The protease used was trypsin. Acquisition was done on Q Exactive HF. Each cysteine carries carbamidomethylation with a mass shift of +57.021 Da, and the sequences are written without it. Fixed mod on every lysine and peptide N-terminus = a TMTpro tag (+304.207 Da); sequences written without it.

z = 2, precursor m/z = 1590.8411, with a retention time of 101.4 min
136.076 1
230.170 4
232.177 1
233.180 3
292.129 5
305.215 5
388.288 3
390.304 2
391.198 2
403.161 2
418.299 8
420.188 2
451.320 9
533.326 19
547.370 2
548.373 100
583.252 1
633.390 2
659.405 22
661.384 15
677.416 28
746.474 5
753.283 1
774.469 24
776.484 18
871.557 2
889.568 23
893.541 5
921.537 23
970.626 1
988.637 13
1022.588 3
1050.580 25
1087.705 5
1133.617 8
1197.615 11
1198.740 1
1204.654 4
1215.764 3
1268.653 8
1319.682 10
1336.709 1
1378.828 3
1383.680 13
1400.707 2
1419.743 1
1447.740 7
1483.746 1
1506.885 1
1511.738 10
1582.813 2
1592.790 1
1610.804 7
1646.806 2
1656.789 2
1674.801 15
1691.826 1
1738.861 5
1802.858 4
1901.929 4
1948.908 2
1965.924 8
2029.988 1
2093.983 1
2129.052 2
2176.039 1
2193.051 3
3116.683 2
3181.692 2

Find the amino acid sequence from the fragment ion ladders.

For precursor m/z 1590.8411 and charge 2+: neutral mass 3179.668 Da.

y series, reading in from the C-terminus, initial value water plus a proton (19.018):
y1 451.320: +432.302 = K(+304.21)
y2 548.373: +97.053 = P
y3 677.416: +129.043 = E
y4 776.484: +99.068 = V
y5 889.568: +113.084 = L/I
y6 988.637: +99.069 = V
y7 1087.705: +99.068 = V
y8 1215.764: +128.059 = Q
y9 1378.828: +163.064 = Y
y10 1506.885: +128.057 = Q
From the last y ion to the intact peptide (MH+): 1673.79 = an open gap

b ions read from the N-terminal end; the starting point is a proton (1.007):
b1 418.299: +417.292 = L/I with the terminal +304.21
b2 533.326: +115.027 = D
b3 661.384: +128.058 = Q
b4 774.469: +113.085 = L/I
b5 921.537: +147.068 = F
b6 1050.580: +129.043 = E
b7 1197.615: +147.035 = M(+15.99)
b8 1268.653: +71.038 = A
b9 1383.680: +115.027 = D
b10 1511.738: +128.058 = Q
b11 1674.801: +163.063 = Y
b12 1802.858: +128.057 = Q
b13 1965.924: +163.066 = Y
b14 2093.983: +128.059 = Q
b15 2193.051: +99.068 = V

The matching sequence is LDQLFEM[Oxidation]ADQYQYQVVLVEPK, which has a calculated mass of 3179.671 Da. The steps do not tell L from I, so the letters chosen there are not shown by the ladders.

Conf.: 99%
Peaks accounted for: 548.373 = y2; 677.416 = y3; 1050.580 = b6; 774.469 = b4; 889.568 = y5; 921.537 = b5; 659.405 = y3-H2O; 533.326 = b2; 776.484 = y4; 661.384 = b3; 1674.801 = b11; 988.637 = y6; 1383.680 = b9; 1197.615 = b7; 1319.682 = b9-CH4SO; 1511.738 = b10; 451.320 = y1; 1268.653 = b8; 1965.924 = b13; 418.299 = b1; 1133.617 = b7-CH4SO; 1447.740 = b10-CH4SO; 1610.804 = b11-CH4SO; 893.541 = a5; 746.474 = a4; 305.215 = intact tag; 1087.705 = y7; 1738.861 = b12-CH4SO; 292.129 = int. QY; 1204.654 = b8-CH4SO; 1901.929 = b13-CH4SO; 1802.858 = b12; 2193.051 = b15; 1215.764 = y8; 1022.588 = a6; 1378.828 = y9; 390.304 = a1; 420.188 = int. QYQ; 2129.052 = b15-CH4SO; 633.390 = a3; 1656.789 = b11-H2O; 871.557 = y5-H2O; 391.198 = int. YQV; 1948.908 = b13-NH3; 1646.806 = a11; 2029.988 = b14-CH4SO; 136.076 = Y immonium; 1198.740 = y8-NH3; 1483.746 = a10; 1506.885 = y10; 970.626 = y6-H2O; 2176.039 = b15-NH3; 2093.983 = b14; 583.252 = int. QYQY